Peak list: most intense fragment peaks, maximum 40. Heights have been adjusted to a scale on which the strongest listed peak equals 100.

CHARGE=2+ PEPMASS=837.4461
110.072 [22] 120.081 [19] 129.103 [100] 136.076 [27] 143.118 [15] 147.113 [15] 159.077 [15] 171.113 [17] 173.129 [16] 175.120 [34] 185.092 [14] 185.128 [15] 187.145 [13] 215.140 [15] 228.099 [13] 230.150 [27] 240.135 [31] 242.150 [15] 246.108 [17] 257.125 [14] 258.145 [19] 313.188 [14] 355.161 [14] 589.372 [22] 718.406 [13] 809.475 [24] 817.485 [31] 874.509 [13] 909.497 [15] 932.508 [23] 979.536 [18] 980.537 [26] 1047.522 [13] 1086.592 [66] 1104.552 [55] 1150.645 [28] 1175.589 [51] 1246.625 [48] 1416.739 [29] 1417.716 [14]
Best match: KEGLAAGDDVESILTR (prob. 90%)
Elemental formula: C70H120N20O27
Theoretical neutral mass: 1672.8632 Da
Share of listed intensity explained: 43%
Backbone bonds with an ion: 10 of 15
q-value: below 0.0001
Protein match: MICOS complex subunit mic60 (mic60, Q7SFD8)
Protein positions: 597-612
Taxon: Neurospora crassa
Order taken from the database: K1-E2, G3-L4, S12-T15
Marked peaks: 175.120 -> y1 +R | 589.372 -> y5 | 718.406 -> y6 +E | 817.485 -> y7 +V | 932.508 -> y8 +D | 1047.522 -> y9 +D | 1104.552 -> y10 +G | 1175.589 -> y11 +A | 1246.625 -> y12 +A | 1416.739 -> y14 +GL | 258.145 -> b2 +KE | 240.135 -> b2-H2O | 230.150 -> a2 | 242.150 -> int(GLA) | 313.188 -> int(GLAA)

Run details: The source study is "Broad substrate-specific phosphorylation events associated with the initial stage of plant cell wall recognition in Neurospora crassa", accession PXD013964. The analysed material came from Neurospora crassa. Recorded for this sample: strain: FGSC 2489; genotype: wild type; medium: Vogel's salts, pre-grown on 2% sucrose; treatment: cellobiose; dose: 0.5%; time: 2 minute. Protease: trypsin. The instrument used was Q Exactive.